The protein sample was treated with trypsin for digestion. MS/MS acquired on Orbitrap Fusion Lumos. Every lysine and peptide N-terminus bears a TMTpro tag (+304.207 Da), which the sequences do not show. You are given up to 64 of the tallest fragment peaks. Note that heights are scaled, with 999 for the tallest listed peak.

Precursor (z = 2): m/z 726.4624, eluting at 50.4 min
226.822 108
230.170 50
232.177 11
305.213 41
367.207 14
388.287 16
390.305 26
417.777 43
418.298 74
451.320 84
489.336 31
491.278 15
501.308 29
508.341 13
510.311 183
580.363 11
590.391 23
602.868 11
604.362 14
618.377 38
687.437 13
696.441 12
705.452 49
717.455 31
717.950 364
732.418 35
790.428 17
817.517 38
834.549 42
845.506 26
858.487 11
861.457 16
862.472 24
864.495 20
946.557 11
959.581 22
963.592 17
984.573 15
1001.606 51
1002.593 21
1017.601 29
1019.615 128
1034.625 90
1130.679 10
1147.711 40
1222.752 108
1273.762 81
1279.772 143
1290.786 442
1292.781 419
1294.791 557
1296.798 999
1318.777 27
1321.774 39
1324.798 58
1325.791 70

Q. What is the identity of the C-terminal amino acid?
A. K, lysine.

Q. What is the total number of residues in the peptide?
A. The peptide has 7 residues.

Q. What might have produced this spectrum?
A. LAENLRK
Posterior probability: 98%

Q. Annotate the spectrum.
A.
305.213: cleaved tag
390.305: a1
417.777: y4(2+)
418.298: b1
451.320: y1
489.336: b2
501.308: b6(2+)
618.377: b3
717.455: precursor-18(2+)
717.950: precursor-17(2+)
732.418: b4
817.517: y4-17
834.549: y4
845.506: b5
946.557: y5-17
963.592: y5
984.573: b6-17
1001.606: b6
1017.601: y6-17
1034.625: y6

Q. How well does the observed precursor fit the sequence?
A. With a calculated m/z of 726.4631, the error comes to -1.0 ppm.

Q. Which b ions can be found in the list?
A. b1, b2, b3, b4, b5 and b6.

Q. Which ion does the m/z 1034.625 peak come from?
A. m/z 1034.625 = y6; the last 6 residues (AENLRK), charge 1+.